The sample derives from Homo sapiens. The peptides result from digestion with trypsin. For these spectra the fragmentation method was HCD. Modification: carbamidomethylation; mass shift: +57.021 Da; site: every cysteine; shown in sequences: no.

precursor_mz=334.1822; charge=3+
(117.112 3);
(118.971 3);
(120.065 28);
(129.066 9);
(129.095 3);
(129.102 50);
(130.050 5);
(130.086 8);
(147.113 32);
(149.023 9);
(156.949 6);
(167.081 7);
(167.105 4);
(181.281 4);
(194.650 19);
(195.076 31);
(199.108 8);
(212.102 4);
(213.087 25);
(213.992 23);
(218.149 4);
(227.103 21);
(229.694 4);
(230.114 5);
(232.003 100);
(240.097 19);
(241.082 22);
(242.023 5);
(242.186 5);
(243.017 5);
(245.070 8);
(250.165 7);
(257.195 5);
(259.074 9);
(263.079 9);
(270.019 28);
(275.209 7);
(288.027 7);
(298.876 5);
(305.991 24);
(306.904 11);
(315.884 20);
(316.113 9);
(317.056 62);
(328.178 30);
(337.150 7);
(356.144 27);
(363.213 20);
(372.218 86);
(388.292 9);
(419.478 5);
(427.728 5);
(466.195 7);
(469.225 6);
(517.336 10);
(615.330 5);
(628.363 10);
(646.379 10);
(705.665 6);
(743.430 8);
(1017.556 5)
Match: QEPEELKK (99%)
PTMs: none
Elemental formula: C43H73N11O16
Monoisotopic mass: 999.5237 Da
Precursor error: +1.1 ppm
Intensity explained: 43%
Bond coverage: 6 of 7
Source protein: Outer dynein arm-docking complex subunit 4 (ODAD4, Q96NG3)
Location: 630-637
Measured neutral mass: 999.525 Da
Order taken from the database: Q1-E2
Assigned peaks: 372.218 -> y(6)^2 | 129.102 -> y(1)-H2O | 147.113 -> y(1) | 328.178 -> precursor-H2O^3 | 356.144 -> internal EPE | 241.082 -> b(2)-NH3 | 363.213 -> y(6)-H2O^2 | 240.097 -> b(2)-H2O | 194.650 -> y(3)^2 | 628.363 -> y(5)-H2O | 517.336 -> y(4) | 646.379 -> y(5) | 388.292 -> y(3) | 130.086 -> y(1)-NH3 | 743.430 -> y(6) | 275.209 -> y(2) | 466.195 -> b(4)-H2O | 250.165 -> y(4)-H2O^2 | 337.150 -> b(3)-H2O | 257.195 -> y(2)-H2O | 230.114 -> a(2)